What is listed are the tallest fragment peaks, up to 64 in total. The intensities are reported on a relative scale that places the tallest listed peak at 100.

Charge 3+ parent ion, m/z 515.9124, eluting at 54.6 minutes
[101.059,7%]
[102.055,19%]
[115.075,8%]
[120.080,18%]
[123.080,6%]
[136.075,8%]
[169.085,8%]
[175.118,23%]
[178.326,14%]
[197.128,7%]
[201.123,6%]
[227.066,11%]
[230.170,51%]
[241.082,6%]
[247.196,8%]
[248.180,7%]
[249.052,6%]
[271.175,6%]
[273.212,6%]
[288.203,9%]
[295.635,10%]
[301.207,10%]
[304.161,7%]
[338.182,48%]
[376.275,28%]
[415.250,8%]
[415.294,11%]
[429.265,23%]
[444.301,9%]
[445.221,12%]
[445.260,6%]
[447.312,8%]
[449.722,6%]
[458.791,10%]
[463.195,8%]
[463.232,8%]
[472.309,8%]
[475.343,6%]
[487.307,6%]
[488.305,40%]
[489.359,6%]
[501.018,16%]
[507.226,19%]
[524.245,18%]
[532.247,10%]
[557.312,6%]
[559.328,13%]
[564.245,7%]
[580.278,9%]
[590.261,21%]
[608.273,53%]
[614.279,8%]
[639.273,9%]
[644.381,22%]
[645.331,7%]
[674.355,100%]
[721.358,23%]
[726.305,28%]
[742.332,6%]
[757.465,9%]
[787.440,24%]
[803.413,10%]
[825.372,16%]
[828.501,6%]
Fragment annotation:
mz,ion
136.075,immonium Y
175.118,y1
230.170,tag ion
338.182,y2
507.226,b2
524.245,y4
580.278,a3
590.261,b3-H2O
608.273,b3
639.273,y5
721.358,b4
726.305,y6
825.372,y7
Match: [TMT6plex]-C[Methylthio]QTLVSDADYR
Confidence in the match: 99%
Modifications: a TMT 6/10/11-plex tag on the N-terminus and methylthio (MMTS) blocking on C1; Error: -0.8 ppm; Intensity explained: 34%; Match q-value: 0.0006; Source protein: Nebulin (Neb, A0A571BF58); Taxon: Mus musculus; Measured neutral mass: 1544.715 Da

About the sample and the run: Biological source: Mus musculus. Cleaved with trypsin. Source instrument: Orbitrap Fusion Lumos.